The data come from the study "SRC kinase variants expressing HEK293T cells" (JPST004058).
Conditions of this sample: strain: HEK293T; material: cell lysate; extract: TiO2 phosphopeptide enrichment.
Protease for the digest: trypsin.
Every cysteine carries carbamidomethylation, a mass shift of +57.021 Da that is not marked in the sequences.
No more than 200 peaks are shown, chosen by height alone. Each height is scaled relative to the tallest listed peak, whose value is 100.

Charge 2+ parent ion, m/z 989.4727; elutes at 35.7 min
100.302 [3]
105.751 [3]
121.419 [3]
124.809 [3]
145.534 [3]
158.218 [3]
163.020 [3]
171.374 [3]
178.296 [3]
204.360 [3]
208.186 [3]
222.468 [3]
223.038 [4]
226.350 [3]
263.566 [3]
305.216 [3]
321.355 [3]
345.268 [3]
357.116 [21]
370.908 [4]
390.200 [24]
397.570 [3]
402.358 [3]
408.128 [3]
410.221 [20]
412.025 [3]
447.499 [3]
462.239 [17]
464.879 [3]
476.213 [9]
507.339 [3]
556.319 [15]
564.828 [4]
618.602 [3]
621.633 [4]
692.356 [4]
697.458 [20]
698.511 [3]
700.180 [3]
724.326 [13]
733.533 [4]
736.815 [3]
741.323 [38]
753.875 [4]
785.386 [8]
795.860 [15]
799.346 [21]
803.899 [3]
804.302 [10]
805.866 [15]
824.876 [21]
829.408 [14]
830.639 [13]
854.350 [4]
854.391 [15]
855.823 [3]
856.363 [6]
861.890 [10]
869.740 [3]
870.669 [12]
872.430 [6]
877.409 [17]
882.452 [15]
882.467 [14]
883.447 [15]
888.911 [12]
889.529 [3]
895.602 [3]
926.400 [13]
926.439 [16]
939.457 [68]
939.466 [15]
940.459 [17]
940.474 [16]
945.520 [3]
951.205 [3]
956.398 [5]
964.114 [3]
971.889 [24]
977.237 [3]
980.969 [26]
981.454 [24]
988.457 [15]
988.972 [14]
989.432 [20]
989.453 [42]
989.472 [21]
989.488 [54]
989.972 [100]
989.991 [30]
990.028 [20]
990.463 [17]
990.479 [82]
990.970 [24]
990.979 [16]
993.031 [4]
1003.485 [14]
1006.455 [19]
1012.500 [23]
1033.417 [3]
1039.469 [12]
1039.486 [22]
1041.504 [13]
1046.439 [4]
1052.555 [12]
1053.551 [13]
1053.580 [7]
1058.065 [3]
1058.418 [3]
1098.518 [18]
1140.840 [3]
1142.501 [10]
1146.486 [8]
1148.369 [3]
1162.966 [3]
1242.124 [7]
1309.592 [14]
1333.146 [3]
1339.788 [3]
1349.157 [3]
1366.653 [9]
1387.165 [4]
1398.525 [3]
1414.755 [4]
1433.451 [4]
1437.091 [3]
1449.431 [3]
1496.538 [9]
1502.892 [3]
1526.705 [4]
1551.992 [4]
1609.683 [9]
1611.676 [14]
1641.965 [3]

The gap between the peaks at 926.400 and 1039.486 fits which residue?
Spacing 113.086 -> leucine or isoleucine (L/I), residue mass 113.084.

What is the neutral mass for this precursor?
Evaluating 2 × (m/z − 1.00728) gives 1976.931 Da.

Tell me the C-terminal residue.
R, that is, arginine.

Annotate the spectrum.
556.319 y5, 785.386 y7 +DN, 882.452 y8 +P, 939.466 y9 +G, 1052.555 y10 +L, 1366.653 y13 +EGQ, 1609.683 y14 +Y[Phospho], 861.890 y15 2+ +I, 741.323 b6, 926.400 b8 +GQ, 1039.486 b9 +L, 888.911 y16-NH3 2+, 940.474 precursor-H3PO4 2+, 980.969 precursor-NH3 2+, 989.472 precursor 2+, 1053.551 y10 13C

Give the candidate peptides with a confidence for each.
ALAIY[Phospho]EGQLGPDNPNVAR
How sure: almost certain